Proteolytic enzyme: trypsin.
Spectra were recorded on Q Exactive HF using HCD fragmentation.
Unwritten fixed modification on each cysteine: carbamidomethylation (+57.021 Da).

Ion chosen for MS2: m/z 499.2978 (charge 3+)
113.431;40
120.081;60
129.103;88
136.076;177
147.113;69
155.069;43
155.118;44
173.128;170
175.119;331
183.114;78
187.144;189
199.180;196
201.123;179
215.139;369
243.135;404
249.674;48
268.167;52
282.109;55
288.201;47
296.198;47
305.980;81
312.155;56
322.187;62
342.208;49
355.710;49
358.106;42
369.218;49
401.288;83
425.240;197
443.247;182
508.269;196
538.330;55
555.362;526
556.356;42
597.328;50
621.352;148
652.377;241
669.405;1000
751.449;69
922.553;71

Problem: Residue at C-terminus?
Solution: Arginine, i.e. R.

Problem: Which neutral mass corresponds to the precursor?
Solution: 1494.872 Da [(m/z − 1.00728) × 3].

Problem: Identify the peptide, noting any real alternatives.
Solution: IEVTIATVNGPIIR, firm

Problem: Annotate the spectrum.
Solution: 173.128 [int VT-CO]; 175.119 [y1]; 183.114 [int VT-H2O]; 201.123 [int VT]; 215.139 [a2]; 243.135 [b2]; 249.674 [y4 2+]; 268.167 [int GPI]; 288.201 [y2]; 401.288 [y3]; 425.240 [b4-H2O]; 443.247 [b4]; 538.330 [b5-H2O]; 555.362 [y5]; 652.377 [y6-NH3]; 669.405 [y6]; 751.449 [y7-NH3]; 922.553 [y9-H2O]

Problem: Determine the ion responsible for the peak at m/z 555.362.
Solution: m/z 555.362 corresponds to y5, i.e. the last 5 residues (GPIIR), charge 1+.

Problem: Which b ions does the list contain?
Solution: b2 and b4.